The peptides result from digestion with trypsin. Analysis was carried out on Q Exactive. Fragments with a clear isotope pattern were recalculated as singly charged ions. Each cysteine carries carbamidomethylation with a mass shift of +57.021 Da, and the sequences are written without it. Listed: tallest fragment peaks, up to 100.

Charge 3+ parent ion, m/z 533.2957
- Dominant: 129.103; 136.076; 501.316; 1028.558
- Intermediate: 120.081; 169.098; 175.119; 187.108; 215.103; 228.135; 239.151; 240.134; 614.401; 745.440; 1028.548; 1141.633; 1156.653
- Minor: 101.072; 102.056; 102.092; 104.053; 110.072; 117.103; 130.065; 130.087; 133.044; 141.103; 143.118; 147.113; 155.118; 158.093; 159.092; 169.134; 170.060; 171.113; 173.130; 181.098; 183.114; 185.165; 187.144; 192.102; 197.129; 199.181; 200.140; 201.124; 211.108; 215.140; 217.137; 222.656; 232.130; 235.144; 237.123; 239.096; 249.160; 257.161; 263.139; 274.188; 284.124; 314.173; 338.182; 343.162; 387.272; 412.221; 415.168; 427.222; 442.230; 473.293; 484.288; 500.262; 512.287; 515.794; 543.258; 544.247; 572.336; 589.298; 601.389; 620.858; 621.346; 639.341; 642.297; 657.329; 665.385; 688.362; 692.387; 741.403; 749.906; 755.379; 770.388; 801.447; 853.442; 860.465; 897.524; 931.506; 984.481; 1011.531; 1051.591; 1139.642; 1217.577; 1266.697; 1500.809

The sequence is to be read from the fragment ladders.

For the precursor at m/z 533.2957 in charge state 3+, the neutral mass is 1596.865 Da.

Here is the y series, read from the C-terminus and starting from water plus a proton (19.018):
y1 175.119: +156.101 = R
y2 274.188: +99.069 = V
y3 387.272: +113.084 = L/I
y4 501.316: +114.044 = N
y5 614.401: +113.085 = L/I
y6 745.440: +131.039 = M
y7 860.465: +115.025 = D
y8 931.506: +71.041 = A
y9 1028.558: +97.052 = P
y10 1156.653: +128.095 = K
From the final y ion to the whole peptide (MH+): 441.22 = an unassigned stretch

From a start of one proton (1.007), the b ions read from the N-terminal end:
b2 215.103: +214.096 = perhaps D + V (order unknown)
b3 314.173: +99.070 = V
b4 442.230: +128.057 = Q
b? 853.442: +411.212 = an unassigned stretch
b? 984.481: +131.039 = M

Result: <gap 214.096>VQKPADMLNLVR, incomplete where a mass is shown. L stands for leucine or isoleucine, which have the same mass.

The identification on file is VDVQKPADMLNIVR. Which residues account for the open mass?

214.096: VD, 214.095 by calculation
Peptide mass: 1596.866 Da (calculated).

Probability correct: 0.99
Interpreted peaks: 175.119 = y1, 274.188 = y2, 387.272 = y3, 501.316 = y4, 614.401 = y5, 745.440 = y6, 860.465 = y7, 931.506 = y8, 1028.558 = y9, 1156.653 = y10, 692.387 = y12(2+), 749.906 = y13(2+), 215.103 = b2, 314.173 = b3, 442.230 = b4, 853.442 = b8, 427.222 = b8(2+), 984.481 = b9, 158.093 = y1-NH3, 257.161 = y2-NH3, 484.288 = y4-NH3, 1011.531 = y9-NH3, 1266.697 = y11-H2O, 187.108 = a2, 141.103 = PA-CO internal, 169.098 = PA internal, 200.140 = VQ-CO internal, 228.135 = VQ internal, 284.124 = PAD internal, 343.162 = DVQ internal, 412.221 = KPAD internal, 415.168 = PADM internal, 642.297 = PADMLN internal, 101.072 = imm Q, 104.053 = imm M